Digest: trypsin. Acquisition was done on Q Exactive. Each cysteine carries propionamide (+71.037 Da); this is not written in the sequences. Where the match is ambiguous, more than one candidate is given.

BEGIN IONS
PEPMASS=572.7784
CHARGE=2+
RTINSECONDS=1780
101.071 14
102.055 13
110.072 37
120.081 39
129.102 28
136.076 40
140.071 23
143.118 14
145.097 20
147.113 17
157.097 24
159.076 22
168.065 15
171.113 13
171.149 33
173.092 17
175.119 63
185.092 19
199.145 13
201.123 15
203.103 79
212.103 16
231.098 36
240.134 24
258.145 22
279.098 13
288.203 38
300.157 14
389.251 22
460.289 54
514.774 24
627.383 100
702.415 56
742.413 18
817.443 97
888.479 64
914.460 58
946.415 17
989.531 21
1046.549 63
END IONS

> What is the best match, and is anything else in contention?
TEGDDPLELR
Conf.: near certain

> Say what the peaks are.
- imm(E), 102.06
- y1, 175.12
- a2, 203.10
- b2, 231.10
- y2, 288.20
- y5, 627.38
- y6, 742.41
- y8, 914.46
Probable second peptide in the scan: VGTADELATLR (2+), giving b2 157.10, b3 258.15, y3 389.25, y4 460.29, y6 702.42, y7 817.44, y8 888.48, y9 989.53, y10 1046.55